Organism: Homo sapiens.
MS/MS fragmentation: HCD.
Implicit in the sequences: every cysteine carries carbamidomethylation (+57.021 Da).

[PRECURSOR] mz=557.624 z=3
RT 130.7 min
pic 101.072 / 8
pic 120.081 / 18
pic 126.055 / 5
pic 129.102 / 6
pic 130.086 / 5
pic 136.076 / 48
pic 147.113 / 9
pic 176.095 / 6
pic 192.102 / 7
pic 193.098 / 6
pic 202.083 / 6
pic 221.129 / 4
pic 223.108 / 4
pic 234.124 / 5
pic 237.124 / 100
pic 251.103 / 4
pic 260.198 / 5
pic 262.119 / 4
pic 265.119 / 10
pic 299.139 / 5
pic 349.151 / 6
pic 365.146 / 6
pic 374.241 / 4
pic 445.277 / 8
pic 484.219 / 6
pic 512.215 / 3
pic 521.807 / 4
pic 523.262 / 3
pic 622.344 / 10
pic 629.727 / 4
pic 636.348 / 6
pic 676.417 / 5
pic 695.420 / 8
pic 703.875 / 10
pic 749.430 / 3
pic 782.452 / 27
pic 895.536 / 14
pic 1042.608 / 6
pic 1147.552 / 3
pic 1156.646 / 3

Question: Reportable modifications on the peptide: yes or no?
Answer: No reportable modification.

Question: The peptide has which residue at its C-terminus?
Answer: That is lysine (K).

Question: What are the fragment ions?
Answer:
120.08: Imm-F
129.10: y1-H2O
130.09: y1-NH3
136.08: Imm-Y
147.11: y1
202.08: internal SN
223.11: internal YS-CO
234.12: internal NF-CO
237.12: a2
251.10: internal YS
260.20: y2
262.12: internal NF
265.12: b2
349.15: internal SNF
365.15: internal YSN
374.24: y3
445.28: y4
512.22: internal YSNF
521.81: y9^2
622.34: y11^2
695.42: y6
703.88: y12^2
782.45: y7
895.54: y8
1042.61: y9
1156.65: y10

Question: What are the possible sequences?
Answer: TYYSNFISHLANIK, 99%

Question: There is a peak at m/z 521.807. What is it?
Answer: At m/z 521.807: y9^2, corresponding to the last 9 residues (FISHLANIK), charge 2+.

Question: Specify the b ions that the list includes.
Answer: b2.

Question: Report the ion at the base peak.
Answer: It is a2 at m/z 237.124: the first 2 residues (TY), charge 1+, minus CO.

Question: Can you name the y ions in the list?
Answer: y1, y2, y3, y4, y6, y7, y8, y9, y10, y11 and y12.